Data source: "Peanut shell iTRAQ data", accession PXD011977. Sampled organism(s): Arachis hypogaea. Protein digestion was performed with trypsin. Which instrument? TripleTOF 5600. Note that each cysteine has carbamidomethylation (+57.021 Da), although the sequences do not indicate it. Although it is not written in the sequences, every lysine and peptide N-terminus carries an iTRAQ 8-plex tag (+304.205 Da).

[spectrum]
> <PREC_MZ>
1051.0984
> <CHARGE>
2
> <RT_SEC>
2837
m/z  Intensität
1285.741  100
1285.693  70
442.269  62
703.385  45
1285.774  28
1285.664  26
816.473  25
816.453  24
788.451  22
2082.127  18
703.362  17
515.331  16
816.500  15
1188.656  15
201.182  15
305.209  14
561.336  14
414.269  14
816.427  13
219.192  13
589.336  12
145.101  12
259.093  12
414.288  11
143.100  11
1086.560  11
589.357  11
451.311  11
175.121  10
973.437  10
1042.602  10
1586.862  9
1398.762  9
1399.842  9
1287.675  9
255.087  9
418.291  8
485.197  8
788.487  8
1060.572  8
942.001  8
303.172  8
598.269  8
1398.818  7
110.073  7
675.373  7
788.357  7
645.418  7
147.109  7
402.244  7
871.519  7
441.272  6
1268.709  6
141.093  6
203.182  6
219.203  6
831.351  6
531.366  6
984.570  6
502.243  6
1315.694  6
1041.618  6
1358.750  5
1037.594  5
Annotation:
y1 +R 175.121
y3 +AG 303.172
y4 +V 402.244
y5 +L 515.331
y10 984.570
y11 +G 1041.618
y12 +F 1188.656
y13 +P 1285.741
y14 +I 1398.818
b1 +H 442.269
b2 +F 589.336
b3 +N 703.385
b4 +I 816.473
b6 +PF 1060.572
b10 1358.750
b12 +VE 1586.862
y13-NH3 1268.709
a1 414.269
a2 561.336
precursor-NH3 2+ 1042.602
int(VELV) 441.272
imm H 110.073
Assignment: HFNIPFGLGAVELVAGR
Estimated confidence: 0.99
PTMs: only the fixed ones
Theoretical neutral mass: 2100.1787 Da
Explained intensity: 43%
Bond coverage: 12 of 16
Neutral mass: 2100.182 Da
Residues whose order the peaks leave open: L8-A10, V11-E12, A15-G16